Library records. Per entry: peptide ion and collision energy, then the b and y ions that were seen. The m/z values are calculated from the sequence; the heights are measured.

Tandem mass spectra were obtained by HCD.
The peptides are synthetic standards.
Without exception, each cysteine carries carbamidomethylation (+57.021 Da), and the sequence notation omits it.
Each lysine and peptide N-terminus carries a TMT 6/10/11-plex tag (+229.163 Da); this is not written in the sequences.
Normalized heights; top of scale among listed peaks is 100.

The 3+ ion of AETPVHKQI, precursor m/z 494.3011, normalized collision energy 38
1) mz 531.298 relInt 100.00 label b3
2) mz 727.419 relInt 81.01 label b5
3) mz 617.418 relInt 52.00 label y3
4) mz 754.477 relInt 36.01 label y4
5) mz 430.250 relInt 34.01 label b2
6) mz 377.742 relInt 32.01 label y4^2+
7) mz 432.742 relInt 18.01 label b6^2+
8) mz 611.371 relInt 12.00 label b7^2+
9) mz 260.160 relInt 5.00 label y2
10) mz 475.803 relInt 5.00 label y6^2+
11) mz 853.546 relInt 5.00 label y5
12) mz 864.478 relInt 5.00 label b6
13) mz 950.598 relInt 5.00 label y6
14) mz 301.207 relInt 4.00 label b1
15) mz 628.350 relInt 4.00 label b4

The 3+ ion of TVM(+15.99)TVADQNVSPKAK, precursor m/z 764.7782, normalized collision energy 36
1) mz 901.624 relInt 100.00 label y4
2) mz 988.656 relInt 87.99 label y5
3) mz 451.315 relInt 62.01 label y4^2+
4) mz 494.831 relInt 43.99 label y5^2+
5) mz 665.416 relInt 43.99 label y8^2+
6) mz 331.218 relInt 35.01 label b1
7) mz 430.286 relInt 34.01 label b2
8) mz 807.983 relInt 28.00 label y11^2+
9) mz 376.276 relInt 27.00 label y1
10) mz 963.502 relInt 23.00 label b7
11) mz 777.438 relInt 22.00 label b5
12) mz 447.313 relInt 21.00 label y2
13) mz 544.366 relInt 18.99 label y6^2+
14) mz 678.369 relInt 17.00 label b4
15) mz 758.448 relInt 16.00 label y10^2+
16) mz 848.475 relInt 15.00 label b6
17) mz 1087.724 relInt 15.00 label y6
18) mz 577.322 relInt 12.00 label b3
19) mz 1201.767 relInt 11.00 label y7
20) mz 601.387 relInt 10.00 label y7^2+
21) mz 858.506 relInt 9.00 label y12^2+
22) mz 1205.603 relInt 9.00 label b9
23) mz 722.930 relInt 7.00 label y9^2+
24) mz 804.571 relInt 7.00 label y3
25) mz 1444.852 relInt 6.00 label y9
26) mz 1515.890 relInt 6.00 label y10
27) mz 1091.560 relInt 4.00 label b8

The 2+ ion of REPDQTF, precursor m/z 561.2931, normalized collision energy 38
1) mz 364.200 relInt 100.00 label b4^2+
2) mz 428.230 relInt 12.00 label b5^2+
3) mz 166.086 relInt 10.00 label y1
4) mz 267.134 relInt 9.00 label y2
5) mz 478.754 relInt 8.00 label b6^2+
6) mz 727.394 relInt 7.00 label b4
7) mz 386.271 relInt 5.00 label b1
8) mz 515.314 relInt 5.00 label b2
9) mz 855.452 relInt 3.00 label b5
10) mz 607.272 relInt 2.00 label y5

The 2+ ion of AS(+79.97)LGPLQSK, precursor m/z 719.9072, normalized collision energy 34
1) mz 301.207 relInt 100.00 label b1
2) mz 376.276 relInt 96.00 label y1
3) mz 858.525 relInt 96.00 label y6
4) mz 463.308 relInt 85.99 label y2
5) mz 801.503 relInt 77.98 label y5
6) mz 591.366 relInt 54.98 label y3
7) mz 971.609 relInt 39.99 label y7
8) mz 638.311 relInt 25.00 label b4
9) mz 468.206 relInt 24.00 label b2
10) mz 704.450 relInt 9.00 label y4
11) mz 848.448 relInt 6.00 label b6
12) mz 976.507 relInt 6.00 label b7
13) mz 581.290 relInt 5.00 label b3
14) mz 401.255 relInt 3.00 label y5^2+

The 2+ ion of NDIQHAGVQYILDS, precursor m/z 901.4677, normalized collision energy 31
1) mz 596.817 relInt 100.00 label b9^2+
2) mz 678.349 relInt 99.02 label b10^2+
3) mz 734.891 relInt 39.99 label b11^2+
4) mz 532.788 relInt 32.01 label b8^2+
5) mz 483.254 relInt 26.00 label b7^2+
6) mz 848.946 relInt 16.00 label b13^2+
7) mz 700.383 relInt 13.00 label b4
8) mz 837.435 relInt 11.00 label y7
9) mz 791.433 relInt 10.00 label b12^2+
10) mz 459.240 relInt 9.00 label b2
11) mz 908.479 relInt 7.00 label b6
12) mz 1064.569 relInt 7.00 label b8
13) mz 572.324 relInt 5.00 label b3
14) mz 965.494 relInt 4.00 label y9
15) mz 334.161 relInt 2.00 label y3
16) mz 1192.627 relInt 2.00 label b9
17) mz 344.213 relInt 1.00 label b1

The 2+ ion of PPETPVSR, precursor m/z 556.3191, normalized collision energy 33
1) mz 559.320 relInt 100.00 label y5
2) mz 785.415 relInt 98.00 label y7
3) mz 175.119 relInt 87.01 label y1
4) mz 553.318 relInt 87.01 label b3
5) mz 654.366 relInt 79.98 label b4
6) mz 850.487 relInt 60.99 label b6
7) mz 937.519 relInt 42.99 label b7
8) mz 458.272 relInt 18.01 label y4
9) mz 327.223 relInt 9.00 label b1
10) mz 262.151 relInt 8.00 label y2
11) mz 688.362 relInt 8.00 label y6

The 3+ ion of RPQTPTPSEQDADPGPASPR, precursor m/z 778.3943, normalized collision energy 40
1) mz 681.368 relInt 100.00 label y7
2) mz 733.875 relInt 14.00 label b11^2+
3) mz 826.908 relInt 13.00 label b13^2+
4) mz 612.333 relInt 8.00 label b9^2+
5) mz 584.315 relInt 7.00 label y6
6) mz 910.531 relInt 7.00 label b6
7) mz 386.271 relInt 6.00 label b1
8) mz 272.172 relInt 5.00 label y2
9) mz 455.769 relInt 5.00 label b6^2+
10) mz 527.294 relInt 5.00 label y5
11) mz 356.719 relInt 3.00 label b4^2+
12) mz 547.811 relInt 3.00 label b8^2+
13) mz 676.362 relInt 3.00 label b10^2+
14) mz 867.432 relInt 3.00 label y9
15) mz 982.459 relInt 3.00 label y10
16) mz 175.119 relInt 2.00 label y1
17) mz 264.150 relInt 2.00 label y5^2+
18) mz 341.188 relInt 2.00 label y7^2+
19) mz 359.204 relInt 2.00 label y3
20) mz 430.241 relInt 2.00 label y4
21) mz 712.430 relInt 2.00 label b4
22) mz 796.395 relInt 2.00 label y8
23) mz 1110.517 relInt 2.00 label y11
24) mz 1223.658 relInt 2.00 label b9
25) mz 1423.645 relInt 2.00 label y14
26) mz 1466.744 relInt 2.00 label b11
27) mz 483.324 relInt 1.00 label b2
28) mz 611.383 relInt 1.00 label b3
29) mz 769.394 relInt 1.00 label b12^2+
30) mz 903.945 relInt 1.00 label b15^2+
31) mz 1094.616 relInt 1.00 label b8
32) mz 1326.592 relInt 1.00 label y13
33) mz 1652.808 relInt 1.00 label b13

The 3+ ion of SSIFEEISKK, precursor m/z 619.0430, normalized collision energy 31
1) mz 467.328 relInt 100.00 label y4^2+
2) mz 531.850 relInt 79.00 label y5^2+
3) mz 769.963 relInt 62.99 label y9^2+
4) mz 922.472 relInt 62.99 label b6
5) mz 669.905 relInt 58.98 label y7^2+
6) mz 410.786 relInt 45.00 label y3^2+
7) mz 740.427 relInt 42.99 label b9^2+
8) mz 793.429 relInt 37.99 label b5
9) mz 596.371 relInt 36.01 label y6^2+
10) mz 517.318 relInt 31.01 label b3
11) mz 726.447 relInt 28.00 label y8^2+
12) mz 376.276 relInt 27.00 label y1
13) mz 820.566 relInt 24.00 label y3
14) mz 317.202 relInt 21.00 label b1
15) mz 404.234 relInt 11.00 label b2
16) mz 1035.556 relInt 11.00 label b7
17) mz 664.387 relInt 10.00 label b4
18) mz 367.270 relInt 7.00 label y2^2+

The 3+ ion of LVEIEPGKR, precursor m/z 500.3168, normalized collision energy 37
1) mz 343.729 relInt 100.00 label y4^2+
2) mz 571.365 relInt 42.99 label b3
3) mz 813.492 relInt 22.00 label b5
4) mz 684.449 relInt 18.01 label b4
5) mz 464.793 relInt 13.00 label y6^2+
6) mz 442.323 relInt 12.00 label b2
7) mz 343.254 relInt 11.00 label b1
8) mz 578.848 relInt 11.00 label y8^2+
9) mz 175.119 relInt 10.00 label y1
10) mz 686.451 relInt 9.00 label y4
11) mz 529.314 relInt 8.00 label y7^2+
12) mz 662.916 relInt 7.00 label b8^2+
13) mz 815.494 relInt 4.00 label y5
14) mz 928.578 relInt 3.00 label y6
15) mz 1057.620 relInt 3.00 label y7
16) mz 408.250 relInt 2.00 label y5^2+
17) mz 1156.689 relInt 2.00 label y8

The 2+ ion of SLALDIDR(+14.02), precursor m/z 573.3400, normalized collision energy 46
1) mz 189.135 relInt 100.00 label y1
2) mz 317.202 relInt 28.00 label b1
3) mz 417.246 relInt 28.00 label y3
4) mz 501.323 relInt 24.00 label b3
5) mz 430.286 relInt 18.99 label b2
6) mz 729.434 relInt 13.00 label b5
7) mz 304.162 relInt 4.00 label y2
8) mz 614.407 relInt 4.00 label b4
9) mz 532.273 relInt 3.00 label y4
10) mz 716.394 relInt 1.00 label y6

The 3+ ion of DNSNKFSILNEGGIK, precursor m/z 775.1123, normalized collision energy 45
1) mz 376.276 relInt 100.00 label y1
2) mz 626.340 relInt 64.01 label b7^2+
3) mz 603.403 relInt 58.98 label y4
4) mz 345.197 relInt 54.00 label b1
5) mz 582.824 relInt 39.99 label b6^2+
6) mz 660.315 relInt 35.01 label b4
7) mz 509.290 relInt 34.01 label b5^2+
8) mz 846.488 relInt 30.00 label y6
9) mz 959.572 relInt 25.00 label y7
10) mz 546.381 relInt 24.00 label y3
11) mz 459.240 relInt 22.00 label b2
12) mz 732.445 relInt 22.00 label y5
13) mz 489.360 relInt 18.01 label y2
14) mz 546.272 relInt 18.01 label b3
15) mz 682.882 relInt 16.00 label b8^2+
16) mz 1164.641 relInt 10.00 label b6
17) mz 739.424 relInt 9.00 label b9^2+
18) mz 1017.573 relInt 9.00 label b5
19) mz 796.446 relInt 8.00 label b10^2+
20) mz 889.478 relInt 8.00 label b12^2+
21) mz 1159.688 relInt 8.00 label y9
22) mz 1251.673 relInt 8.00 label b7
23) mz 1072.656 relInt 7.00 label y8
24) mz 860.967 relInt 4.00 label b11^2+
25) mz 974.531 relInt 3.00 label b14^2+
26) mz 1306.757 relInt 3.00 label y10
27) mz 1364.757 relInt 3.00 label b8

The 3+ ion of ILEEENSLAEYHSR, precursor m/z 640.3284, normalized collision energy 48
1) mz 343.254 relInt 100.00 label b1
2) mz 585.381 relInt 99.02 label b3
3) mz 456.338 relInt 85.99 label b2
4) mz 714.424 relInt 68.99 label b4
5) mz 762.353 relInt 36.01 label y6
6) mz 175.119 relInt 35.01 label y1
7) mz 562.273 relInt 35.01 label y4
8) mz 843.466 relInt 33.01 label b5
9) mz 262.151 relInt 28.00 label y2
10) mz 399.210 relInt 23.00 label y3
11) mz 691.316 relInt 16.00 label y5
12) mz 957.509 relInt 12.00 label b6
13) mz 200.109 relInt 7.00 label y3^2+
14) mz 875.437 relInt 7.00 label y7
15) mz 962.469 relInt 4.00 label y8
16) mz 281.640 relInt 2.00 label y4^2+
17) mz 346.162 relInt 2.00 label y5^2+
18) mz 1044.541 relInt 2.00 label b7
19) mz 1076.512 relInt 2.00 label y9

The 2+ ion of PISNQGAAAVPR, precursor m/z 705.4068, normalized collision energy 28
1) mz 272.172 relInt 100.00 label y2
2) mz 440.307 relInt 75.44 label b2
3) mz 970.506 relInt 61.43 label y10
4) mz 1138.642 relInt 54.39 label b10
5) mz 641.382 relInt 49.12 label b4
6) mz 1039.573 relInt 36.84 label b9
7) mz 769.441 relInt 33.33 label b5
8) mz 527.339 relInt 26.32 label b3
9) mz 175.119 relInt 22.80 label y1
10) mz 371.240 relInt 21.06 label y3
11) mz 883.474 relInt 14.04 label y9
12) mz 968.536 relInt 14.04 label b8
13) mz 1083.591 relInt 14.04 label y11
14) mz 442.277 relInt 12.28 label y4
15) mz 513.314 relInt 12.28 label y5

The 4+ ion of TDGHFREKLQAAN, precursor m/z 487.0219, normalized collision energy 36
1) mz 557.651 relInt 100.00 label b10^3+
2) mz 581.330 relInt 89.01 label b11^3+
3) mz 133.061 relInt 50.00 label y1
4) mz 605.009 relInt 37.01 label b12^3+
5) mz 446.245 relInt 28.00 label b2
6) mz 514.965 relInt 28.00 label b9^3+
7) mz 503.266 relInt 8.00 label b3
8) mz 477.270 relInt 7.00 label b8^3+
9) mz 204.098 relInt 6.00 label y2
10) mz 320.666 relInt 4.00 label b4^2+
11) mz 472.251 relInt 3.00 label b6^2+
12) mz 653.377 relInt 3.00 label y9^2+
13) mz 640.325 relInt 2.00 label b4
14) mz 835.973 relInt 2.00 label b10^2+
15) mz 331.218 relInt 1.00 label b1
16) mz 481.607 relInt 1.00 label y10^3+
17) mz 536.772 relInt 1.00 label b7^2+
18) mz 771.943 relInt 1.00 label b9^2+
19) mz 871.491 relInt 1.00 label b11^2+